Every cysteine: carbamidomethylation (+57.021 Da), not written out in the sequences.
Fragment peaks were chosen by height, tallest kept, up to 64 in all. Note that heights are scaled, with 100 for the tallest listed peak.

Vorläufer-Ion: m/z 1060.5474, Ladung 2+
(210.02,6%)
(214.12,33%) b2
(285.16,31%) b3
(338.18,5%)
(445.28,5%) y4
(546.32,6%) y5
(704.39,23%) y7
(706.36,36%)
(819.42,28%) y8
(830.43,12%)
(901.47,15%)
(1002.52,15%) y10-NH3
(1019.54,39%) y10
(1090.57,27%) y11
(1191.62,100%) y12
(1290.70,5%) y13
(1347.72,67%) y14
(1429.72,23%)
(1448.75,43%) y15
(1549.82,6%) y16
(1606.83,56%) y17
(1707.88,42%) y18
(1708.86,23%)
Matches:
1) VNAQTGTTGVTASIDSATGQLK (99%)
Modifications: none | Elemental formula: C87H150N26O35 | Monoisotopic mass: 2119.0757 Da | Precursor mass error: +2.1 ppm | Backbone bonds with an ion: 15 of 21 | From protein: Flagellin (fliC, Q88ES5) | Position in protein: 350-371 | Observed mass: 2119.080 Da

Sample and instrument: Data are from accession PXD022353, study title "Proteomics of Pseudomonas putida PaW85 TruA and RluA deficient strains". This one is from Pseudomonas putida KT2440. Conditions of this sample: strain: PaW85 (KT2440 isogenic); material: whole cells; genotype: rluA deletion; medium: M9 glucose + casamino acids; time: mid-log phase. Proteins were digested with trypsin. The instrument used was LTQ Orbitrap XL.